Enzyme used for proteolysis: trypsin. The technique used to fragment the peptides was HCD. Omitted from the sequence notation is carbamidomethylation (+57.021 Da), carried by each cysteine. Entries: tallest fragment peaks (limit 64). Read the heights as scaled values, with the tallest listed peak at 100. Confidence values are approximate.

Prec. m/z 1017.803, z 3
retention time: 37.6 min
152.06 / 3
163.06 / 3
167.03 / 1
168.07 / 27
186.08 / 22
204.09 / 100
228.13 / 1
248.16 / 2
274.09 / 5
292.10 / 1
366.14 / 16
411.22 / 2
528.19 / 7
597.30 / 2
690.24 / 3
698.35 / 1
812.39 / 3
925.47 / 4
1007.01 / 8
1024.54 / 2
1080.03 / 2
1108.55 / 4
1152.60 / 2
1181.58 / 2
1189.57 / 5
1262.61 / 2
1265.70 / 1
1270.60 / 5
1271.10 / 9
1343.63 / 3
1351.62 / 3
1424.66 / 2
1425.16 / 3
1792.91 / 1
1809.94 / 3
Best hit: LNDTTLQVLNTWYTK carrying about 1241 Da of N-glycan of unsettled composition
Match confidence: 90%
Observed mass: 3050.387 Da
Assignments: HexNAc oxonium = 204.09 | HexNAc-2H2O oxonium = 168.07 | HexNAc-H2O oxonium = 186.08 | HexHexNAc oxonium = 366.14 | Y4 2+ isotope = 1271.10 | Y1 2+ = 1007.01 | Hex2HexNAc oxonium = 528.19 | Y4 2+ = 1270.60 | Y3 2+ = 1189.57 | y_7 = 925.47 | Y2 2+ = 1108.55 | Y5 2+ = 1351.62 | y_6 = 812.39 | Y0 = 1809.94 | y_9 = 1152.60 | y_3 = 411.22 | y_2 = 248.16 | y_8 = 1024.54 | Y1+Fuc 2+ = 1080.03 | Y2+Fuc 2+ = 1181.58 | y_4 = 597.30 | y_5 = 698.35 | y_10 = 1265.70 | b_2 = 228.13